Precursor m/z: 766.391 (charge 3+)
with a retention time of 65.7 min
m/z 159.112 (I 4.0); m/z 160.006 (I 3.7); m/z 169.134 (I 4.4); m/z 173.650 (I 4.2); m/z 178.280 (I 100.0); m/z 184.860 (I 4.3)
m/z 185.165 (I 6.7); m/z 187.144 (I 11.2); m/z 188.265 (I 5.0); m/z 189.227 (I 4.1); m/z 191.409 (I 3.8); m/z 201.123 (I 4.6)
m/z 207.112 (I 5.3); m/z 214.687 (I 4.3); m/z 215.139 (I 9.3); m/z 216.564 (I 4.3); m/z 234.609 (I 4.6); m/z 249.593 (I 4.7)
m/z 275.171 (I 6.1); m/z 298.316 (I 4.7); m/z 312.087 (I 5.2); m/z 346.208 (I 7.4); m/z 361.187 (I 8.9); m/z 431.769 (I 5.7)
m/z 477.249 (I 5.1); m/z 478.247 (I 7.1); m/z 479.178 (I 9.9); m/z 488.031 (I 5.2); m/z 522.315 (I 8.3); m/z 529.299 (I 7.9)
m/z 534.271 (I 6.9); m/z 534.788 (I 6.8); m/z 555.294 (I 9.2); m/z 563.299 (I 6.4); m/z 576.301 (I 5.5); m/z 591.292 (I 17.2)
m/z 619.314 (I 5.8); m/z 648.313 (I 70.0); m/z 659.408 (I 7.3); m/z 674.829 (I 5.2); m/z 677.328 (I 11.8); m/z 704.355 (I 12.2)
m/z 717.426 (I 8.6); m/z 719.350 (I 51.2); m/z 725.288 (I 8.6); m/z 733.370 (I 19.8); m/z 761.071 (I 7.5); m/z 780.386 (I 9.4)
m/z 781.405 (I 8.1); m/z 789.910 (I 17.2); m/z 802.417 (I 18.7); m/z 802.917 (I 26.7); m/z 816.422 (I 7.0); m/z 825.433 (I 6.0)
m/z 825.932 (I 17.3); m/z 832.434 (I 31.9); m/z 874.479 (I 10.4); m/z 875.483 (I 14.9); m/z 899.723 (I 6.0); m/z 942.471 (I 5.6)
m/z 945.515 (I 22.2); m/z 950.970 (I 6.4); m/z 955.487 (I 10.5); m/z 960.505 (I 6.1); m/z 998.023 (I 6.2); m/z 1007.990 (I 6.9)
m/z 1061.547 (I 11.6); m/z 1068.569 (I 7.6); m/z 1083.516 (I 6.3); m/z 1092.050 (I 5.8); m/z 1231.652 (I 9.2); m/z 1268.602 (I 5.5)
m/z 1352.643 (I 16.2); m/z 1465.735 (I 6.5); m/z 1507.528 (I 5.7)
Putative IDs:
  GFIRAETVAYEDLLAGGGMAGAK, probability 0.99
Chemical formula: C101H161N27O32S
Explained intensity: 39%
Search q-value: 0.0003
Protein: Ribosome-binding ATPase YchF (ychF, P37518)
Protein positions: 318-340
Taxon: Bacillus subtilis
Annotation: y8 at 648.313, y9 at 719.350, y10 at 832.434, b9 at 945.515, b13 2+ at 733.370, y7 at 591.292, b14 2+ at 789.910, b12 at 1352.643, b8 at 874.479, int AYED at 479.178, b14-NH3 2+ at 781.405, y4 at 346.208, b15-H2O 2+ at 816.422, y6 at 534.271, b13 at 1465.735, y3 at 275.171, b15 2+ at 825.433, b11 2+ at 619.314, y5 at 477.249, y2-NH3 at 201.123

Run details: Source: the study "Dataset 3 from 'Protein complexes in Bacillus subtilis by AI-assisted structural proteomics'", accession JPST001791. In terms of species, the sample is from Bacillus subtilis subsp. subtilis str. 168. Cells crosslinked in suspension with DSSO, lysed; soluble proteome fractionated by protein SEC into pools; tryptic digestion; crosslinked peptides enriched by SCX and separated by peptide SEC; Orbitrap Fusion Lumos or Q Exactive HF LC-MS/MS. Experimental condition: strain: 168; material: cells, soluble proteome; treatment: in-cell crosslinking with DSSO; extract: crosslinked peptides enriched by cation exchange and size exclusion chromatography. The digesting enzyme was trypsin. Instrument used: Orbitrap Fusion Lumos.